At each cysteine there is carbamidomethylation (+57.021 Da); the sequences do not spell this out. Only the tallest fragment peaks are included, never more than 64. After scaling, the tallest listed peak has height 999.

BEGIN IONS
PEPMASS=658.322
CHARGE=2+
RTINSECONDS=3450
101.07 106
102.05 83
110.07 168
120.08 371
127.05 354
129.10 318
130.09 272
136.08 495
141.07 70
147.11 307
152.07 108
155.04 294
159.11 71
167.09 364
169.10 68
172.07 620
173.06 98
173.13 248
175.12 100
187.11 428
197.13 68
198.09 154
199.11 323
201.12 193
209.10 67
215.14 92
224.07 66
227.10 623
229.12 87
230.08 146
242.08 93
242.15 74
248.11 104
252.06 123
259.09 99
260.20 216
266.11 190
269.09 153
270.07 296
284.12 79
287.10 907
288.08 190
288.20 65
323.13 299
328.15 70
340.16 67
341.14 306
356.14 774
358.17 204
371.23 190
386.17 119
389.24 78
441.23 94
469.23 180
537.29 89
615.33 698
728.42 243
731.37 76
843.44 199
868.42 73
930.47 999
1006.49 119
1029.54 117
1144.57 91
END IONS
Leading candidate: GNDVSDLPEEIK (near certain, 99%)
Elemental formula: C55H90N14O23
Calculated mass: 1314.6303 Da
Matched intensity: 64%
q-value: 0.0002
Assigned peaks: [(147.11, "y1"), (260.20, "y2"), (389.24, "y3"), (615.33, "y5"), (728.42, "y6"), (843.44, "y7"), (930.47, "y8"), (1029.54, "y9"), (1144.57, "y10"), (172.07, "b2"), (287.10, "b3"), (386.17, "b4"), (129.10, "y1-H2O"), (130.09, "y1-NH3"), (371.23, "y3-H2O"), (155.04, "b2-NH3"), (269.09, "b3-H2O"), (270.07, "b3-NH3"), (358.17, "a4"), (159.11, "int VS-CO"), (169.10, "int VS-H2O"), (187.11, "int VS"), (199.11, "int PE-CO"), (201.12, "int DL-CO"), (227.10, "int PE"), (229.12, "int DL"), (259.09, "int EE"), (356.14, "int PEE"), (469.23, "int LPEE"), (102.05, "Imm-E")]

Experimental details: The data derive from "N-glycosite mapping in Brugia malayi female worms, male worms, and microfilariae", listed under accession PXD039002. Organism(s): Brugia malayi. Sample details: material: microfilariae; time: microfilariae; treatment: PNGase F deglycosylation in 18O water; extract: total tryptic peptides (no enrichment). The proteins were cleaved with trypsin. How were the spectra acquired? On Q Exactive, using HCD.